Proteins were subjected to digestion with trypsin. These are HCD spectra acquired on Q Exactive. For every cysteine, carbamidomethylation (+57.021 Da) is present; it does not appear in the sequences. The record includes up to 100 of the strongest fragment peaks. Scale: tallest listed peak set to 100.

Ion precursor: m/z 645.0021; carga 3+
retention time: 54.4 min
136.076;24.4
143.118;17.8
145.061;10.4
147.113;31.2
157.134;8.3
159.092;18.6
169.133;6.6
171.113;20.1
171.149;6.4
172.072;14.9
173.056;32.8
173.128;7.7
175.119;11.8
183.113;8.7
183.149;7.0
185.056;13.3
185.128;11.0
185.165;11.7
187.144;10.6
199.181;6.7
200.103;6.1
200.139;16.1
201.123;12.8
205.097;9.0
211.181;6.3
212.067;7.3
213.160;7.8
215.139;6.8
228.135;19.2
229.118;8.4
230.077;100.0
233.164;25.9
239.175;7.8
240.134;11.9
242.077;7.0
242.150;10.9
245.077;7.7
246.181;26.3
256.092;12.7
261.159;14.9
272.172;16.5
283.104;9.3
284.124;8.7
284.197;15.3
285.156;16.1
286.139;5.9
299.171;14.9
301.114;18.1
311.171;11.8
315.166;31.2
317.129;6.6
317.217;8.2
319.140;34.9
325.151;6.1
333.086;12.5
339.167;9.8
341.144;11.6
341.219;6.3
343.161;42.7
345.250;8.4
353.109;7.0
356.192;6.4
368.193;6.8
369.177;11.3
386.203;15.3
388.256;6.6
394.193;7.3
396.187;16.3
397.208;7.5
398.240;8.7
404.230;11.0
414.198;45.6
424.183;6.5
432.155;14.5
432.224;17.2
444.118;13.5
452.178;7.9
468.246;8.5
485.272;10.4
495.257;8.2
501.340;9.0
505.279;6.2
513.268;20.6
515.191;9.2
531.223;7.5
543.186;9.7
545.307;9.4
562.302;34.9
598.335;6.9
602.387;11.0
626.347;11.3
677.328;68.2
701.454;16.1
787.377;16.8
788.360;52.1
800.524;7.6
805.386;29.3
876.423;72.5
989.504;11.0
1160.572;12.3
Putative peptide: DGGLAVLFGNIAQN[Deamidated]GCVVK (confidence 99%)
Calculated monoisotopic mass: 1931.9775 Da
Explained intensity: 70%
Cleavages seen: 16 of 18
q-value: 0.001
Ion assignments:
143.118: int. GL-28
145.061: a2
147.113: y1
157.134: int. LA-28
171.113: int. GL
172.072: int. GN
173.056: b2
173.128: y3(2+)
185.128: int. LA
185.165: int. VL-28
200.103: int. AQ
200.139: int. NI-28
205.097: int. FG
212.067: b3-18
213.160: int. VL
228.135: int. NI
230.077: b3
233.164: int. LF-28
242.150: int. GLA
246.181: y2
261.159: int. LF
284.197: int. LAV
285.156: int. GNI
299.171: int. NIA
301.114: int. QN[Deamidated]G
315.166: a4
317.129: int. GCV
319.140: int. FGN
325.151: b4-18
333.086: int. N[Deamidated]GC
339.167: y6(2+)
341.219: int. GLAV
343.161: b4
345.250: y3
356.192: int. GNIA
386.203: a5
396.187: b5-18
414.198: b5
432.155: int. N[Deamidated]GCV
432.224: int. LFGN
485.272: a6
495.257: y9(2+)
505.279: y4
513.268: b6
562.302: y5
626.347: b7
677.328: y6
788.360: y7-17
805.386: y7
876.423: y8
989.504: y9
1160.572: y11